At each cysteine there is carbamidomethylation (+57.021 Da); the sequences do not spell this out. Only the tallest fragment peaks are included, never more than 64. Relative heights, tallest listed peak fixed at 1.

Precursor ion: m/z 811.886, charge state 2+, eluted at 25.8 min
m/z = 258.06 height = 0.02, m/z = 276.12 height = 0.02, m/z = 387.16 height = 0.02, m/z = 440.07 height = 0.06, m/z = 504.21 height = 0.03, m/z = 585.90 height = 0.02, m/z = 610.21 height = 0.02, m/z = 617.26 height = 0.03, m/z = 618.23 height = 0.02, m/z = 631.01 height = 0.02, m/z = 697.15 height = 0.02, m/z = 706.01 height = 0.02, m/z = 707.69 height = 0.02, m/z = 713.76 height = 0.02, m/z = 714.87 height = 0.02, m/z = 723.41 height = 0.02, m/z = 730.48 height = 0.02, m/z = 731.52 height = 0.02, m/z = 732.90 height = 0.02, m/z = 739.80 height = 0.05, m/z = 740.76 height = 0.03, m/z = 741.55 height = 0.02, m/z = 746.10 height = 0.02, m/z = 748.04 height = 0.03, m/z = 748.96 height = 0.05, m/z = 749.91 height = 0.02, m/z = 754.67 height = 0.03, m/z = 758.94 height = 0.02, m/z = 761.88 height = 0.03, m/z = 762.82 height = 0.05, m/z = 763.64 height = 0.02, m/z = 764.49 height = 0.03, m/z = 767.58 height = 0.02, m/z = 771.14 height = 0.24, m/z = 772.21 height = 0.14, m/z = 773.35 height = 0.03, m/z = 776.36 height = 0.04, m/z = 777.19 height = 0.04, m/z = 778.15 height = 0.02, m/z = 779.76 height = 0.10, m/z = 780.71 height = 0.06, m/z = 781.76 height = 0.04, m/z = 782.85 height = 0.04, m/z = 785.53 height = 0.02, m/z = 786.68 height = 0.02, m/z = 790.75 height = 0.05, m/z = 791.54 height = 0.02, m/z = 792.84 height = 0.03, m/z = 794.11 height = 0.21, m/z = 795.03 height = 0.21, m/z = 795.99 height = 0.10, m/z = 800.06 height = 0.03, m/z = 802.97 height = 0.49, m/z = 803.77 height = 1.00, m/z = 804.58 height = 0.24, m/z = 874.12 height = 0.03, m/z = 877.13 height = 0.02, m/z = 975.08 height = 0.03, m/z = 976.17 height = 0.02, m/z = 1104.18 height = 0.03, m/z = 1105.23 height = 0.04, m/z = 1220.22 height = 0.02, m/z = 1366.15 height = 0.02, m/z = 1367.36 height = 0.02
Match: QKM[Oxidation]DETGAELVEEK 98%
PTMs: oxidation on M3; Theoretical neutral mass: 1621.7505 Da; Backbone bonds with an ion: 5 of 13; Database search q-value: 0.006; Neutral mass: 1621.757 Da; Residues the ladder does not order: Q1-D4, G7-A8, L10-K14
Annotation:
- y5, 617.26
- b5-NH3, 631.01
- y6, 746.10
- b6, 748.96
- b6 isotope, 749.91
- y7-NH3, 800.06
- precursor-H2O 2+, 802.97
- precursor-NH3 2+, 803.77
- y8, 874.12
- b8, 877.13
- y9, 975.08
- y9 isotope, 976.17
- y10, 1104.18

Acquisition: Protease used: trypsin. Fragmentation type: CID. Fragments were measured at unit resolution, so match them within 0.5 m/z.